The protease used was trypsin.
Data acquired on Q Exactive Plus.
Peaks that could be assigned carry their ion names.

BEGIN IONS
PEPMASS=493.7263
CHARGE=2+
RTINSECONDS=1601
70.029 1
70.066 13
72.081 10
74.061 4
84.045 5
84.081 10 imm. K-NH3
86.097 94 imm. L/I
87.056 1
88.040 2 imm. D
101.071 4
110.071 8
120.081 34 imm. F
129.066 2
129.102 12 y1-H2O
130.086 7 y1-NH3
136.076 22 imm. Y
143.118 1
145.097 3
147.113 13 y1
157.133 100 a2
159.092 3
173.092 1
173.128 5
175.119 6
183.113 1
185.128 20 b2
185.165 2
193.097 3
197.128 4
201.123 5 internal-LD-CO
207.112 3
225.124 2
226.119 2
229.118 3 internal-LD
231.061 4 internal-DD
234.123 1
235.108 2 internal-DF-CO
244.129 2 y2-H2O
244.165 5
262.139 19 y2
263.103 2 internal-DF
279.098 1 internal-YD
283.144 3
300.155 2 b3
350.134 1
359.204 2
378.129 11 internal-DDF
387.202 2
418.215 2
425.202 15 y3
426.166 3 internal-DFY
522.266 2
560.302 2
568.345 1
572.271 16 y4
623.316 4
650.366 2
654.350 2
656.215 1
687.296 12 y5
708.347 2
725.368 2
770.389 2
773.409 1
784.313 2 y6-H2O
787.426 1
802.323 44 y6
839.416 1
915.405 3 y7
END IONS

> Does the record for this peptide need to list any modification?
Negative.

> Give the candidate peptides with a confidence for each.
* ALDDFYDK - almost certain, 99%

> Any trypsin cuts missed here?
The peptide contains none.

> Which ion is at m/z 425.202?
At m/z 425.202: y3, corresponding to the last 3 residues (YDK), charge 1+.

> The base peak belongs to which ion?
m/z: 157.133 | Ion: a2 | Description: the first 2 residues (AL), charge 1+, minus CO

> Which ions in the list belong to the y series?
y1, y2, y3, y4, y5, y6 and y7.